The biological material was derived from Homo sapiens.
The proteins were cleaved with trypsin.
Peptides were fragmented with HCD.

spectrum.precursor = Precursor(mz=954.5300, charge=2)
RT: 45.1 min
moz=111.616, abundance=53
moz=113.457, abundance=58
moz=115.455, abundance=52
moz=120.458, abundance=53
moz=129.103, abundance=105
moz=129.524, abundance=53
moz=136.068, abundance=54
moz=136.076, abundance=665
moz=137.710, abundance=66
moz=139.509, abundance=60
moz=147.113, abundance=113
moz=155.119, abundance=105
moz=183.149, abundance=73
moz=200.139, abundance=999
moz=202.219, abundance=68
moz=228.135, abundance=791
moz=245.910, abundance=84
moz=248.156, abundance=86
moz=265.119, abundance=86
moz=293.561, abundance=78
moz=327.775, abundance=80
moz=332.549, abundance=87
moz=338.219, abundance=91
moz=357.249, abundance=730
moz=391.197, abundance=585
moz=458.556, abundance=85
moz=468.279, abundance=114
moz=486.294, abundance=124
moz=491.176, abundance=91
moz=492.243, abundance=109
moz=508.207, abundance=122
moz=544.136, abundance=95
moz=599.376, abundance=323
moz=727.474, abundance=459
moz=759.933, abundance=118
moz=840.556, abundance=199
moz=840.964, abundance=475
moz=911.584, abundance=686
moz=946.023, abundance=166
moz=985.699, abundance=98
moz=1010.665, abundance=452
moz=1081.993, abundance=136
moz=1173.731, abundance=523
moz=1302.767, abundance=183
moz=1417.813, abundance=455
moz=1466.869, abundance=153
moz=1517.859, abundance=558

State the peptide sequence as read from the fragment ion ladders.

The precursor's neutral mass is 1907.045 Da, given m/z 954.5300 and charge 2+.

y series (read from the C-terminus; start 19.018, water plus a proton):
y1 147.113: +128.095 = K
y3 357.249: +210.136 = maybe L/I + P; order not shown
y4 486.294: +129.045 = E
y5 599.376: +113.082 = L/I
y6 727.474: +128.098 = K
y7 840.556: +113.082 = L/I
y8 911.584: +71.028 = A
y9 1010.665: +99.081 = V
y10 1173.731: +163.066 = Y
y11 1302.767: +129.036 = E
y13 1517.859: +215.092 = maybe N + T, or Q + S; order not shown
Beyond the last y ion, up to the whole peptide (MH+): 390.19 = a gap of unknown composition

For the b series, read from the N-terminus and start from a proton (1.007):
b2 228.135: +227.128 = maybe A + R, or L/I + N, or Q + V; order not shown
b3 391.197: +163.062 = Y
b4 492.243: +101.046 = T

From b 492.243, y 1302.767 and the neutral mass: 114.05 = N

Putting the steps together: [227.128]YTNEYVALKLE[210.136]K. This is not a full sequence. Leu and Ile weigh the same, so both are written L.

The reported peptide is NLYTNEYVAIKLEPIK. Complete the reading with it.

227.128 Da is NL, whose residues add up to 227.127.
210.136 Da is PI, whose residues add up to 210.137.
Calculated mass 1907.040 Da; observed 1907.045 Da.

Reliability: 99%
Annotation: [(129.103, "y1-H2O"), (136.076, "Imm-Y"), (147.113, "y1"), (200.139, "a2"), (228.135, "b2"), (265.119, "int. YT"), (357.249, "y3"), (391.197, "b3"), (468.279, "y4-H2O"), (486.294, "y4"), (492.243, "b4"), (508.207, "int. YTNE"), (599.376, "y5"), (727.474, "y6"), (840.556, "y7"), (840.964, "y14++"), (911.584, "y8"), (946.023, "parent-NH3++"), (1010.665, "y9"), (1173.731, "y10"), (1302.767, "y11"), (1517.859, "y13")]